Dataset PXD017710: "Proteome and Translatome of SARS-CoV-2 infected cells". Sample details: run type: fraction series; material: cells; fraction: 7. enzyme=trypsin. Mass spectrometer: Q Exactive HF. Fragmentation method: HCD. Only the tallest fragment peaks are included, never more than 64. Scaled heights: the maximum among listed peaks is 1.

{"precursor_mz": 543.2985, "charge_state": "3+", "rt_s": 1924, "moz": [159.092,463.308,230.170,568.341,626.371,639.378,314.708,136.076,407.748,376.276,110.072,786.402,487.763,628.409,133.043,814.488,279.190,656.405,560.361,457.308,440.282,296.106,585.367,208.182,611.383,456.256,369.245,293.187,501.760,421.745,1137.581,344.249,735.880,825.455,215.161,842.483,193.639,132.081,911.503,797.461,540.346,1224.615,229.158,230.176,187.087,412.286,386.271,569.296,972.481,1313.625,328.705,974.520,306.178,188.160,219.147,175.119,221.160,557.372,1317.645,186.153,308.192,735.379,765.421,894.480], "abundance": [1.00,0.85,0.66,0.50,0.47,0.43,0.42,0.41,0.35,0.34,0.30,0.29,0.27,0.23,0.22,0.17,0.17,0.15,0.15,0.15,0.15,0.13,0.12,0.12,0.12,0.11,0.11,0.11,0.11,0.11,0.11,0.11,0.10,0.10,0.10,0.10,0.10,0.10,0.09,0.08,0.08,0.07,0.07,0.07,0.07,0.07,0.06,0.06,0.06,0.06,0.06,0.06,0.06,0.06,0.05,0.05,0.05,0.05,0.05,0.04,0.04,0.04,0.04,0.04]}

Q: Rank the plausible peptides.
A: [+229.1629]-RAQAWC[+57.0215]YSK[+229.1629], 0.99

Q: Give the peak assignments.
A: 133.043 Imm-C(cam), 136.076 Imm-Y, 159.092 Imm-W, 193.639 b1++, 229.158 b2++, 230.170 tag ion, 293.187 b3++, 328.705 b4++, 376.276 y1, 386.271 b1, 421.745 b5++, 440.282 b2-NH3, 457.308 b2, 463.308 y2, 501.760 b6++, 557.372 a3, 568.341 b3-NH3, 585.367 b3, 626.371 y3, 628.409 a4, 639.378 b4-NH3, 656.405 b4, 786.402 y4, 814.488 a5, 825.455 b5-NH3, 842.483 b5, 972.481 y5

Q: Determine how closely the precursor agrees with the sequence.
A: The m/z calculates to 543.2975, so the error is +1.9 ppm.